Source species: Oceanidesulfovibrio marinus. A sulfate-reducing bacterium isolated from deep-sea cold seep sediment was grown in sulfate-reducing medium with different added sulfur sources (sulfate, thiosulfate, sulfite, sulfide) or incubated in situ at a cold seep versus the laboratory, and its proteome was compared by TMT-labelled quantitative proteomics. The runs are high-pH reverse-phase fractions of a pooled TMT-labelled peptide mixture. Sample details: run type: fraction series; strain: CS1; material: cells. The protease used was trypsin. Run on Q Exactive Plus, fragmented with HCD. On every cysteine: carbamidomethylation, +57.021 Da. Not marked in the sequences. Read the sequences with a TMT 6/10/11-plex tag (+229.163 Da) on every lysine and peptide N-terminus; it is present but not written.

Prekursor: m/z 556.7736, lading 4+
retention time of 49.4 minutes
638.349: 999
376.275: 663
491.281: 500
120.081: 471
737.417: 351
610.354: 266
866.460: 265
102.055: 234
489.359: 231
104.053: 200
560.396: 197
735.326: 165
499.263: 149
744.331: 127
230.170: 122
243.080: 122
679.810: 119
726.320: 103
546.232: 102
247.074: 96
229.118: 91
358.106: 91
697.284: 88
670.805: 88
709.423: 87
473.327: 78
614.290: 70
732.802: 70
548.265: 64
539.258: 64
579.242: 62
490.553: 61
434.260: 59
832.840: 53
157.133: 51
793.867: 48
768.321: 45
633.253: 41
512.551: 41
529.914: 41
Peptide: GFGFVEMDDAGAAEAIK, carrying a calcium ion in place of two protons (+37.947 Da) at an undetermined site - 90%
Protein match: RNA-binding protein (DQK91_13565, A0A6P1ZFQ6) | Precursor neutral mass: 2223.065 Da
Fragment ions: 102.055 is imm E, 104.053 is imm M, 120.081 is imm F, 229.118 is internal VE, 230.170 is cleaved tag, 376.275 is y1, 434.260 is b2, 489.359 is y2, 491.281 is b3, 560.396 is y3, 610.354 is a4, 614.290 is y10++, 638.349 is b4, 670.805 is y11-H2O++, 679.810 is y11++, 709.423 is a5, 735.326 is y12-H2O++, 737.417 is b5, 744.331 is y12++, 793.867 is y13++, 866.460 is b6